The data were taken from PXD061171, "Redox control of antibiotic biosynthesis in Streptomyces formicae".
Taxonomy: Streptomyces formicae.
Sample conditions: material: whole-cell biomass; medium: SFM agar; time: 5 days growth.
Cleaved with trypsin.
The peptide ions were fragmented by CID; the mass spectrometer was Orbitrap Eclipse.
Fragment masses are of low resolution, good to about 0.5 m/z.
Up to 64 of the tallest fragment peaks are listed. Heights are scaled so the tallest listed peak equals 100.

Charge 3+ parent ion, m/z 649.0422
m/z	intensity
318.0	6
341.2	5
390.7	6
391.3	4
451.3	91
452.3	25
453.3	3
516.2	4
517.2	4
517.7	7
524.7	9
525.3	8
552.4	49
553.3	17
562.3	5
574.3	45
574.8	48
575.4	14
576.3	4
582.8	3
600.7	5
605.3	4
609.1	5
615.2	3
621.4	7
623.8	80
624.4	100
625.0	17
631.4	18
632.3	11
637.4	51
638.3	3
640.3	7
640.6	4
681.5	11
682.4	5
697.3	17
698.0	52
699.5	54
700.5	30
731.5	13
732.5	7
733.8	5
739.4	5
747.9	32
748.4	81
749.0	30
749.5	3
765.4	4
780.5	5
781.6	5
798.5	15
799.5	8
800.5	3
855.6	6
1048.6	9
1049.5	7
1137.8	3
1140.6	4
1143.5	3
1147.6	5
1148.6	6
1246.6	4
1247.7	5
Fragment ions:
y1 +K[TMTpro]	451.3
y2 +T	552.4
y3 +F	699.5
y4 +V	798.5
b4	731.5
b7 +SDD	1048.6
b7++	524.7
b8 +V	1147.6
b8++	574.3
b9 +V	1246.6
b9++	623.8
b10++ +F	697.3
b11++ +T	747.9
y3-H2O	681.5
y4-H2O	780.5
y1 isotope	452.3
y2 isotope	553.3
y3 isotope	700.5
b4 isotope	732.5
y4 isotope	799.5
b7 isotope	1049.5
Likeliest peptide: [TMTpro]-DVLVSDDVVFTK[TMTpro]
Probability correct: 0.99
PTMs: a TMTpro tag on the N-terminus and a TMTpro tag on K12
Explained intensity: 48%
Backbone bonds with an ion: 6 of 11
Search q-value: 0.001
Source protein: Large ribosomal subunit protein uL4 (rplD, A0A291QEB1)
Protein positions: 186-197
Taxon: Streptomyces formicae
Measured neutral mass: 1944.105 Da
Residues whose order the peaks leave open: D1-V4, S5-D7